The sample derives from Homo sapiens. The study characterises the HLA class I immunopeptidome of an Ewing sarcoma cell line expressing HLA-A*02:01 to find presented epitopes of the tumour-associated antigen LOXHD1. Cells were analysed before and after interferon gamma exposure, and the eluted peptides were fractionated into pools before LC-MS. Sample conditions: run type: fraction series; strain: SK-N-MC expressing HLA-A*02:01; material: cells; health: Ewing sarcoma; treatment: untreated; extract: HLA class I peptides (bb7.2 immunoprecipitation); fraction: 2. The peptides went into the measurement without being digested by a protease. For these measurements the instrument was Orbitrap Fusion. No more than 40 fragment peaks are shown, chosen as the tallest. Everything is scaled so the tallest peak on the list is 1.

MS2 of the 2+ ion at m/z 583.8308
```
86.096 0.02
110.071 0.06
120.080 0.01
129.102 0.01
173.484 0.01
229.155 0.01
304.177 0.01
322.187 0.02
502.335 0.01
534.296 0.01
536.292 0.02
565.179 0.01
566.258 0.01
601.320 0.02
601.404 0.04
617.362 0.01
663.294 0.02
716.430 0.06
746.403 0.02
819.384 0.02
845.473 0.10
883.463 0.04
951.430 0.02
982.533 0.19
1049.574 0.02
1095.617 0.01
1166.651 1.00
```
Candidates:
* ALHEDLLTRV	0.99
Calculated mass: 1165.6455 Da; Matched intensity: 86%; Backbone bonds with an ion: 6 of 9; From protein: FHF complex subunit HOOK-interacting protein 1B (FHIP1B, Q8N612); Observed mass: 1165.647 Da; Order taken from the database: L6-R9
Labelled peaks:
* 86.10 = immonium L/I
* 110.07 = immonium H
* 304.18 = b3-H2O
* 322.19 = b3
* 566.26 = b5
* 601.40 = y5
* 716.43 = y6
* 845.47 = y7
* 982.53 = y8
* 1049.57 = b9
* 1095.62 = y9
* 1166.65 = prec